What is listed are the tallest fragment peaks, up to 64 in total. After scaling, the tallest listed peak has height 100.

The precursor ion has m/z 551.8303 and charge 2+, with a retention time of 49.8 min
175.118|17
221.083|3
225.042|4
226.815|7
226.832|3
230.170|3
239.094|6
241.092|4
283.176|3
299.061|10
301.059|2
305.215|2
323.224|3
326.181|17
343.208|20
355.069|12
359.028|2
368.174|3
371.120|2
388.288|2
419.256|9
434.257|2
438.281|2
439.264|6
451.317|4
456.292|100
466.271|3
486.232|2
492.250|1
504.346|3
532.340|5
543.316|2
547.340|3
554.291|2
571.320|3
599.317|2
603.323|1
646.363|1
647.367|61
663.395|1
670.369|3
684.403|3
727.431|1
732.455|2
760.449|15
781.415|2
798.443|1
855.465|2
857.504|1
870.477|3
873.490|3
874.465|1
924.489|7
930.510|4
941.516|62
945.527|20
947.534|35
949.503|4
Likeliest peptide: [TMTpro]-NIDIPAR (low, 50%); else [TMTpro]-NIDLPAR (low, 50%)
I/L variants: identical fragment masses.
Observed mass: 1101.646 Da
Explained peaks (best match): 175.118 y1, 343.208 y3, 456.292 y4, 571.320 y5, 684.403 y6, 419.256 b1, 532.340 b2, 647.367 b3, 760.449 b4, 857.504 b5, 326.181 y3-NH3, 438.281 y4-H2O, 439.264 y4-NH3, 554.291 y5-NH3, 504.346 a2, 732.455 a4, 543.316 prec-NH3^2+, 305.215 tag ion

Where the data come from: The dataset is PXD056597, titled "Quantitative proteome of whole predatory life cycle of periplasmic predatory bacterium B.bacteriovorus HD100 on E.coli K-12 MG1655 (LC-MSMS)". Sample origin: Bdellovibrio bacteriovorus HD100. Conditions of this sample: strain: HD100 and K-12 MG1655; material: cell pellet; genotype: wild type; medium: Ca/HEPES buffer. Digestion enzyme: trypsin. MS instrument: Orbitrap Fusion Lumos.